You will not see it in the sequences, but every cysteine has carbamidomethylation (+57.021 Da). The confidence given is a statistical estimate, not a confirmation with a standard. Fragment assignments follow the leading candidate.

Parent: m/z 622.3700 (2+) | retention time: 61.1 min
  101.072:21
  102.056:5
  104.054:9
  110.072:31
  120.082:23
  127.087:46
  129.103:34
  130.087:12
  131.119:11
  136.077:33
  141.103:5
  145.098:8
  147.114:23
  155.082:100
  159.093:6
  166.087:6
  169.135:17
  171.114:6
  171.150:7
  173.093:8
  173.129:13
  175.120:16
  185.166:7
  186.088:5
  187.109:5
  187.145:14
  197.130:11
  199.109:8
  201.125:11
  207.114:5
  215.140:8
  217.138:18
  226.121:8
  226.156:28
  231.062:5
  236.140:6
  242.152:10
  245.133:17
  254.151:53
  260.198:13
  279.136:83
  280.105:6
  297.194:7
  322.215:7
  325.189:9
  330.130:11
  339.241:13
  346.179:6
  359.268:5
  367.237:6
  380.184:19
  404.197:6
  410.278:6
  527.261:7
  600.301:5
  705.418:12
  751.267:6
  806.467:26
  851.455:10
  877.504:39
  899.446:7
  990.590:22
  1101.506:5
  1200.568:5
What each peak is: 127.087 = a2 | 129.103 = y1-H2O | 130.087 = y1-NH3 | 147.114 = y1 | 155.082 = b2 | 226.156 = a3 | 236.140 = b3-H2O | 254.151 = b3 | 260.198 = y2 | 339.241 = a4 | 359.268 = y3 | 367.237 = b4 | 705.418 = y7 | 806.467 = y8 | 877.504 = y9 | 990.590 = y10
ID: GPVLATGSTTVLK
Confidence in the match: 99%
Next best: -
Modified residues: none; Molecular formula: C55H98N14O18; Theoretical neutral mass: 1242.7184 Da; Taxon: Candida albicans; Cleavage: one end was not made by the enzyme

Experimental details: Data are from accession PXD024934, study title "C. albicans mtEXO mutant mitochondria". The sample under study is from Candida albicans. Recorded for this sample: material: isolated mitochondria; extract: FASP trypsin digest. Proteins were subjected to digestion with trypsin. Fragment spectra were generated by HCD and measured on LTQ Orbitrap Elite.